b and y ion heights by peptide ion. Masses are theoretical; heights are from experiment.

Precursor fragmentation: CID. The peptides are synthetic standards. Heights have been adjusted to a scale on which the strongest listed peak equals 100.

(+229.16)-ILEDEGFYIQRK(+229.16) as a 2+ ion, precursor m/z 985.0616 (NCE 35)
343.254 [19] = b1
376.276 [18] = y1
456.338 [16] = b2
532.377 [5] = y2
570.840 [12] = y7^2
585.381 [23] = b3
635.361 [51] = y8^2
660.435 [10] = y3
692.875 [15] = y9^2
700.408 [100] = b4
757.396 [3] = y10^2
773.519 [11] = y4
797.427 [6] = b11^2
813.938 [10] = y11^2
829.450 [33] = b5
886.472 [10] = b6
936.583 [17] = y5
1033.540 [15] = b7
1083.651 [7] = y6
1140.673 [54] = y7
1196.604 [14] = b8
1269.715 [90] = y8
1309.688 [10] = b9
1384.742 [24] = y9
1437.746 [5] = b10
1513.785 [13] = y10
1593.847 [10] = b11
1626.869 [27] = y11

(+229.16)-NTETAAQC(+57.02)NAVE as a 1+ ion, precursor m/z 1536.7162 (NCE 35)
574.303 [10] = b3
675.351 [15] = b4
746.388 [19] = b5
817.425 [25] = b6
945.484 [30] = b7
1105.515 [10] = b8
1219.557 [29] = b9
1290.595 [62] = b10
1389.663 [100] = b11

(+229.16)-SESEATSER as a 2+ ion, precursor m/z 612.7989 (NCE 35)
175.119 [10] = y1
304.162 [13] = y2
317.202 [12] = b1
346.664 [3] = y6^2
390.180 [5] = y7^2
391.194 [10] = y3
446.245 [47] = b2
492.241 [13] = y4
563.278 [99] = y5
662.319 [100] = b4
692.321 [7] = y6
733.357 [57] = b5
779.353 [43] = y7
834.404 [62] = b6
908.396 [22] = y8
921.436 [23] = b7
1050.479 [98] = b8